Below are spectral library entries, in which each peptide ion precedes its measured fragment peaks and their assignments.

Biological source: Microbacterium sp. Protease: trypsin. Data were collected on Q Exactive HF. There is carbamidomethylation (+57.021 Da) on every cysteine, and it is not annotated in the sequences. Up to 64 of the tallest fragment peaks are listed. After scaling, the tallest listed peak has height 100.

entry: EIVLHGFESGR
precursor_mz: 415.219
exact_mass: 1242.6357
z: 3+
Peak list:
86.097  61 L/I immonium
95.905  6
102.056  12 a1
110.071  61 H immonium
120.081  8 F immonium
129.066  27
136.076  37
166.061  9
175.119  10 y1
185.165  7
195.088  11 HG internal
197.128  87
207.113  12
212.574  7
212.593  9
215.138  37 a2
223.155  12 LH-CO internal
232.140  7 y2
234.123  9
251.149  37 LH internal
319.172  42 y3
350.220  9 VLH internal
395.183  48 y7^2
448.217  11 y4
456.294  7
571.312  7
595.276  7 y5
652.302  100 y6
653.314  8
789.366  24 y7
$$$$
Estimated confidence: almost certain

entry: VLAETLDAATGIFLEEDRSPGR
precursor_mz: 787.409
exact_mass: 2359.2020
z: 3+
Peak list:
173.092  6 AT internal
175.119  8 y1
185.128  11 LA internal
185.165  100 a2
187.144  8 TL-CO internal
201.087  17 AE internal
213.087  5 ET-H2O internal
213.160  83 b2
215.138  2 TL internal
229.118  3 LD internal
231.098  2 ET internal
258.108  2 DAA internal
284.123  11 AET-H2O internal
284.197  24 b3
286.666  5 y5^2
300.155  4 LDA internal
302.134  14 AET internal
312.159  2
314.170  6 LAE internal
326.170  2
329.192  10 y3
330.165  4 TLD internal
369.213  5
383.192  2
385.243  6 a4
397.208  8
413.239  3 b4
415.220  6 LAET internal
416.226  12 y4
496.275  5 b5-H2O
512.230  2
514.288  2 b5
555.299  2 y5-NH3
572.326  29 y5
603.296  3 y10^2
687.353  5 y6
688.351  8 y12^2
738.875  14 y13^2
774.395  14 y14^2
799.369  2 y7-NH3
809.912  43 y15^2
816.395  2 y7
858.427  2 y16-H2O^2
858.916  4 y16-NH3^2
867.426  44 y16^2
923.969  21 y17^2
924.469  26 y17^2 iso1
928.411  2 y8-NH3
974.493  36 y18^2
1030.005  7 y19-H2O^2
1030.513  10 y19-H2O^2 iso1
1039.016  18 y19^2
1039.516  27 y19^2 iso1
1041.493  4 y9-NH3
1057.027  2
1065.535  5 y20-H2O^2
1066.028  7 y20-NH3^2
1074.534  44 y20^2
1075.033  80 y20^2 iso1
1131.075  2 y21^2
1131.573  6
1188.572  8 y10-NH3
1358.668  5 y12-NH3
1459.723  4 y13-NH3
$$$$
Estimated confidence: almost certain

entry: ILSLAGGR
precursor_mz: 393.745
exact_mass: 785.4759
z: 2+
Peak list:
74.061  15
86.097  100 L/I immonium
110.072  10
116.071  5
161.092  7
175.119  9 y1
199.180  53 a2
213.244  7
227.174  7 b2
289.161  7 y3
360.200  21 y4
468.294  16
473.288  7 y5
560.316  63 y6
673.393  6 y7
$$$$
Estimated confidence: almost certain